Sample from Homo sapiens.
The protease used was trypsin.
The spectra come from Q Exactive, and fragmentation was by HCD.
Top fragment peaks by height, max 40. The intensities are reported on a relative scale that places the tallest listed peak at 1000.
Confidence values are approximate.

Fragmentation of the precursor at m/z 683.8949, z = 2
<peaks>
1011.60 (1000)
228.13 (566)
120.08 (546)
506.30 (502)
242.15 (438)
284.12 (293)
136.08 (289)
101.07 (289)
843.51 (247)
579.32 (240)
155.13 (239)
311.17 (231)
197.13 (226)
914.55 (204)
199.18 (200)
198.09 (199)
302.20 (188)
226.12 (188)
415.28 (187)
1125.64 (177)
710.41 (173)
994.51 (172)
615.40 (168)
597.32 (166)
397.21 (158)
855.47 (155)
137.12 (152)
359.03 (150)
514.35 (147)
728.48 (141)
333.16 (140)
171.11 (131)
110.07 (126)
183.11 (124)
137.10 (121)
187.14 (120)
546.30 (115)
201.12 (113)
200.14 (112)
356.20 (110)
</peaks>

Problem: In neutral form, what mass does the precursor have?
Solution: 1365.775 Da, obtained as 2 × (m/z − 1.00728).

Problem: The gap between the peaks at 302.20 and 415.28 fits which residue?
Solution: Spacing 113.08 -> leucine or isoleucine (L/I), residue mass 113.08.

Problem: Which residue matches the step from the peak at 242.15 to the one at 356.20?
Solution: Spacing 114.05 -> asparagine (N), residue mass 114.04.

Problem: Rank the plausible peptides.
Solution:
* GALNPADITVLFK(+8.01) - 0.99

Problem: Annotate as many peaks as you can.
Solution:
155.13: y1
302.20: y2
415.28: y3
514.35: y4
615.40: y5
728.48: y6
843.51: y7
914.55: y8
1011.60: y9
506.30: y9^2
1125.64: y10
242.15: b3
356.20: b4
137.12: y1-H2O
101.07: a2
183.11: TV-H2O internal
200.14: LN-CO internal
201.12: TV internal
228.13: LN internal
284.12: PAD internal
397.21: PADI internal
120.08: imm F

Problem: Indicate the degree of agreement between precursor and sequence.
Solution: The m/z should be 683.8947 in theory, so the error is +0.4 ppm.